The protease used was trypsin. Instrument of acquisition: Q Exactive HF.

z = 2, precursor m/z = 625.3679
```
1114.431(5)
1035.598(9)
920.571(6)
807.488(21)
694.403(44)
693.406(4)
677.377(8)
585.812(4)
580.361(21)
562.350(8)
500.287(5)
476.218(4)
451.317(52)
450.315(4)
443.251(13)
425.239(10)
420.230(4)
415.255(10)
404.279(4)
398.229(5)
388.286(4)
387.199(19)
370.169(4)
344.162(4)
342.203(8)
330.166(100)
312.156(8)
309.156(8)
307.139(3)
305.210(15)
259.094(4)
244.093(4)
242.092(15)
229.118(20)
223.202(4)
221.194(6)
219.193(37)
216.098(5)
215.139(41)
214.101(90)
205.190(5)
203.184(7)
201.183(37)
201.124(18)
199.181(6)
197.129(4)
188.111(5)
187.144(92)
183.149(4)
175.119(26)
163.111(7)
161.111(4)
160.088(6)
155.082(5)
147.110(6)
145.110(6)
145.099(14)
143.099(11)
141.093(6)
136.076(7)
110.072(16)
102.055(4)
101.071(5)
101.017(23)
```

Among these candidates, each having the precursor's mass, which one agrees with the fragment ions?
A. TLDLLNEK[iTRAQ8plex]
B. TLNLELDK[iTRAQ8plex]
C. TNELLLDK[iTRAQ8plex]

Candidate A. Match counts for b and y ions: 9 for A, 3 for B and 2 for C.

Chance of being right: 99%
Assignments: 451.317 (y(1) +K[iTRAQ8plex]), 580.361 (y(2) +E), 694.403 (y(3) +N), 807.488 (y(4) +L), 920.571 (y(5) +L), 1035.598 (y(6) +D), 215.139 (b(2) +TL), 330.166 (b(3) +D), 443.251 (b(4) +L), 562.350 (y(2)-H2O), 677.377 (y(3)-NH3), 197.129 (b(2)-H2O), 312.156 (b(3)-H2O), 425.239 (b(4)-H2O), 187.144 (a(2)), 415.255 (a(4)), 201.124 (internal LD-CO), 216.098 (internal NE-CO), 229.118 (internal LD), 244.093 (internal NE), 342.203 (internal LDL), 102.055 (imm(E))